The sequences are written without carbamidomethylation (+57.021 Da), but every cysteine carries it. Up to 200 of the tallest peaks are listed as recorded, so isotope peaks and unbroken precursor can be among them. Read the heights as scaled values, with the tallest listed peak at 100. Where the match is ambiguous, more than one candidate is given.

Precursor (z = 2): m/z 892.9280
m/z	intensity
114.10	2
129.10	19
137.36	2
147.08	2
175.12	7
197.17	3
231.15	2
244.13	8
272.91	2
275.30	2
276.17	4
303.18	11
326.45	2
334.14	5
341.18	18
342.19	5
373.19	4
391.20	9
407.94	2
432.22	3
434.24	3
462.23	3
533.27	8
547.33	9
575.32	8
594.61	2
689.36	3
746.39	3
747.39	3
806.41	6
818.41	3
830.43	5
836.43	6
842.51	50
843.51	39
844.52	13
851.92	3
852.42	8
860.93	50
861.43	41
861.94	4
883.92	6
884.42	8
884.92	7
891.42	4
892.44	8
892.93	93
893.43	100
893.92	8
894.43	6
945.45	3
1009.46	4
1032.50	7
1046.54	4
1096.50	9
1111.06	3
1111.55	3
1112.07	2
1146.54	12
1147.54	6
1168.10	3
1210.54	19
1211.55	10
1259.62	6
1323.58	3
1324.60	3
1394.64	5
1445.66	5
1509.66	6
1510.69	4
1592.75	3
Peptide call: KFDAINSDM(ox)TITEQR - high, 99%
Mods: oxidation on M9 | Monoisotopic mass: 1783.8411 Da | Error: +0.2 ppm | Share of listed intensity explained: 66% | Backbone bonds with an ion: 11 of 14 | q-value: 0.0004 | Protein: Lysine-arginine-ornithine-binding periplasmic family protein (C7S16_1465, A0AAW9D596) | Location: 89-103 | Observed mass: 1783.841 Da
Peak identities: [(175.12, "y_1"), (303.18, "y_2"), (432.22, "y_3"), (533.27, "y_4"), (747.39, "y_6"), (1009.46, "y_8"), (1096.50, "y_9"), (1210.54, "y_10"), (1394.64, "y_12"), (1509.66, "y_13"), (276.17, "b_2"), (391.20, "b_3"), (462.23, "b_4"), (575.32, "b_5"), (689.36, "b_6"), (830.43, "y_7-CH4SO"), (1032.50, "y_9-CH4SO"), (1146.54, "y_10-CH4SO"), (1259.62, "y_11-CH4SO"), (373.19, "b_3-H2O"), (1592.75, "b_14-H2O"), (434.24, "a_4"), (547.33, "a_5"), (860.93, "prec-CH4SO++"), (883.92, "prec-H2O++"), (884.42, "prec-NH3++"), (892.93, "prec++"), (334.14, "int(FDA)"), (861.43, "prec-CH4SO++ 13C"), (861.94, "prec-CH4SO++ 13C2"), (884.92, "prec-NH3++ 13C"), (893.43, "prec++ 13C"), (893.92, "prec++ 13C2"), (1147.54, "y_10-CH4SO 13C"), (1211.55, "y_10 13C")]

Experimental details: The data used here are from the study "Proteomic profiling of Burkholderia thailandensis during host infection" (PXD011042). Species in the dataset: Homo sapiens and Burkholderia thailandensis. Digest: trypsin. Data were collected on Q Exactive.